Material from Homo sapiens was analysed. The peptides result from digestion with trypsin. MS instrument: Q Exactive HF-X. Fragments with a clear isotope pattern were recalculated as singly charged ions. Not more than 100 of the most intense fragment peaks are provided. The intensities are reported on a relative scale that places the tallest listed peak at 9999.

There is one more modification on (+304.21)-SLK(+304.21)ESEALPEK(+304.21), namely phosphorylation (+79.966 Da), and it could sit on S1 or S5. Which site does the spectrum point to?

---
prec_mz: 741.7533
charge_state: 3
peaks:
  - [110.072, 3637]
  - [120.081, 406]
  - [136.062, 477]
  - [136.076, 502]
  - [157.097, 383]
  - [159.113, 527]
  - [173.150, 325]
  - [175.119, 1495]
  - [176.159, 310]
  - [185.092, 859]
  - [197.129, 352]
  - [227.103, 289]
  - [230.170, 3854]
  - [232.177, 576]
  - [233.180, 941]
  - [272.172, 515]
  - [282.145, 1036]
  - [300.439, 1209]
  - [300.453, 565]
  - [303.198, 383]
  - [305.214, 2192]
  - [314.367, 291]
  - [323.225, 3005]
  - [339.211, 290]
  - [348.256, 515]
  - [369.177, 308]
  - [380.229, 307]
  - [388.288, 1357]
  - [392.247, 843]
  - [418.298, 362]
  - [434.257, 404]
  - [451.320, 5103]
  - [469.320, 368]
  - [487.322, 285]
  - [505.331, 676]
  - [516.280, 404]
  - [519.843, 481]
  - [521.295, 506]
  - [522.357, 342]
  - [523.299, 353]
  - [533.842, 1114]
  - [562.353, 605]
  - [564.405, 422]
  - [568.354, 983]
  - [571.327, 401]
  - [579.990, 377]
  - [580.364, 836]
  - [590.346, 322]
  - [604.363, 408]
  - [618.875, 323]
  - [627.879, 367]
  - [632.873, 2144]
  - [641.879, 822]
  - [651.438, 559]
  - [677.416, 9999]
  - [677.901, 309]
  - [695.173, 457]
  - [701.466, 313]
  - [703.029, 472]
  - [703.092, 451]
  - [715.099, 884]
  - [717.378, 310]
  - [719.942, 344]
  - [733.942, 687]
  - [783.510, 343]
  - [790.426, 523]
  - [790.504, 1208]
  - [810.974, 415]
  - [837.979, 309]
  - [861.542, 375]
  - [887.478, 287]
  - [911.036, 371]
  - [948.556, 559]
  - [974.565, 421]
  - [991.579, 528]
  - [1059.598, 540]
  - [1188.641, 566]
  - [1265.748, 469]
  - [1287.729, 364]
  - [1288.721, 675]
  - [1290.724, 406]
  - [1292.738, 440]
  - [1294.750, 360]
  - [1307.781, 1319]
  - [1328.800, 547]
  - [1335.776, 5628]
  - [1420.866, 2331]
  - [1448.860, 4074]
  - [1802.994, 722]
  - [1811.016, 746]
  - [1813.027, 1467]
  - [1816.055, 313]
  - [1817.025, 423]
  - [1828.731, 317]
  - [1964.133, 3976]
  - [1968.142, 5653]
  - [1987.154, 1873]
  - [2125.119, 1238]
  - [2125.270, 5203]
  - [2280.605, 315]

Placement on S5 fits b1 at 392.247, b2 at 505.331 and b4^2 at 533.842; placement on S1 does not. The modification is located at S5, i.e. (+304.21)-SLK(+304.21)ES(+79.97)EALPEK(+304.21).

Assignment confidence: near certain
Identified fragments: intact tag = 305.214, y3^2 = 339.211, b1 = 392.247, y1 = 451.320, b3^2 = 469.320, b2-H2O = 487.322, b2 = 505.331, b4^2 = 533.842, y2-H2O = 562.353, b5-H3PO4^2 = 568.354, y2 = 580.364, b6-H3PO4^2 = 632.873, y3 = 677.416, b7^2 = 717.378, y4 = 790.504, y9-H3PO4^2 = 810.974, b10-H3PO4^2 = 837.979, y5 = 861.542, y7-H3PO4 = 1059.598, y8-H3PO4 = 1188.641, b7-H3PO4 = 1335.776, b8-H3PO4 = 1448.860